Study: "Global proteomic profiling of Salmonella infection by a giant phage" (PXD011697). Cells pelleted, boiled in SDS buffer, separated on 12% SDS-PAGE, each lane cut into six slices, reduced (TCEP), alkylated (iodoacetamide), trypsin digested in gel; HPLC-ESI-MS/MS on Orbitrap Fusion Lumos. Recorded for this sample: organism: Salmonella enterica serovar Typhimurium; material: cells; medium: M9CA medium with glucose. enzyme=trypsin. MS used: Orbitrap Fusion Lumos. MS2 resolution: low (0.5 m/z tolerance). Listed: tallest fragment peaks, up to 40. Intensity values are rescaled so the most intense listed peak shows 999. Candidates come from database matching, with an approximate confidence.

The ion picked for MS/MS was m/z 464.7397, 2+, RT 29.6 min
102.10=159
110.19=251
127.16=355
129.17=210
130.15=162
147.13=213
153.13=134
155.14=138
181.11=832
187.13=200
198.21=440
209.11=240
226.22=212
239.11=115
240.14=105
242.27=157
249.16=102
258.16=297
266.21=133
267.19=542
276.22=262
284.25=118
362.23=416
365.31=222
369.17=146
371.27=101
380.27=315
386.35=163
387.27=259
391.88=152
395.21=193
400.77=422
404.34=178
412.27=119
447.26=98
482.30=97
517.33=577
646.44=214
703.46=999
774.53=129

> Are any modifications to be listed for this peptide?
Yes: an acetaldehyde adduct on the N-terminus.

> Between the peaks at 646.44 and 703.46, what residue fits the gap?
The match is glycine (G): gap 57.02, residue mass 57.02.

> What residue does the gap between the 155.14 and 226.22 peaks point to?
Measured gap 71.08 versus residue mass 71.04: a match to alanine (A).

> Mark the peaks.
147.13	y1
276.22	y2
404.34	y3
517.33	y4
646.44	y5
703.46	y6
774.53	y7
155.14	b1
226.22	b2
412.27	b4
129.17	y1-H2O
387.27	y3-NH3
209.11	b2-NH3
266.21	b3-NH3
395.21	b4-NH3
127.16	a1
198.21	a2

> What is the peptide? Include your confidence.
[Delta:H(2)C(2)]-QAGELQEK
Estimated confidence: very likely, 85%
Also possible: -

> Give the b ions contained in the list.
b1, b2 and b4.

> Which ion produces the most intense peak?
m/z 703.46, ion y6, the last 6 residues (GELQEK), charge 1+.

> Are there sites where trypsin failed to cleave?
There are none.

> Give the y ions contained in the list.
y1, y2, y3, y4, y5, y6 and y7.